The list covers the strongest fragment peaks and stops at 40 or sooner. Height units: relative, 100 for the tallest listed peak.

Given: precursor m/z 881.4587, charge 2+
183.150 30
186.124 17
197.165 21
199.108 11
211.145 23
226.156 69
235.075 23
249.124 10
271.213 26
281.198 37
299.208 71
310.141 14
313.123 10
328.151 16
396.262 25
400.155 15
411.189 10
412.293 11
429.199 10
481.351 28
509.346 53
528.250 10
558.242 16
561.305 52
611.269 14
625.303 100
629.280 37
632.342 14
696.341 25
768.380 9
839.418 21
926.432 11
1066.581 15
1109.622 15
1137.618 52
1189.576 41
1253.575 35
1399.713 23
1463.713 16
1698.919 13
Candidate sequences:
1) KGIPLPTETEAPKSM[+15.9949]F | secure, 99%
Formula: C79H128N18O25S | Precursor error: +0.6 ppm | Intensity explained: 91% | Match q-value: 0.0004 | Organism: Caenorhabditis elegans
Assignments:
mz,ion
183.150,int(IP-CO)
186.124,b2
199.108,int(PT)
211.145,int(IP)
226.156,int(PK)
235.075,int(SM[+15.9949])
249.124,y2-CH4SO
271.213,a3
281.198,b3-H2O
299.208,b3
310.141,int(PTE-H2O)
313.123,y2
328.151,int(PTE)
396.262,b4
400.155,y3
429.199,int(PTET)
481.351,a5
509.346,b5
528.250,y4
558.242,int(PTETE)
561.305,y5-CH4SO
625.303,y5
629.280,int(PTETEA)
632.342,y6-CH4SO
696.341,y6
926.432,y8
1066.581,b10
1109.622,a11
1137.618,b11
1189.576,y11-CH4SO
1253.575,y11
1399.713,y13-CH4SO
1463.713,y13

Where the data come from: The sample under study is from Caenorhabditis elegans. Sample details: strain: syp-4::ha(ie29); gfp::cosa-1(meIs8); genotype: HA-tagged SYP-4, GFP-tagged COSA-1; material: meiotic nuclei from germline; time: young adult (48 hours after L1); medium: peptone-enriched nematode growth medium with E. coli OP50; treatment: bait: anti-HA antibody (SYP-4::HA); extract: anti-HA immunoprecipitation, in-gel digestion. The digestion used chymotrypsin.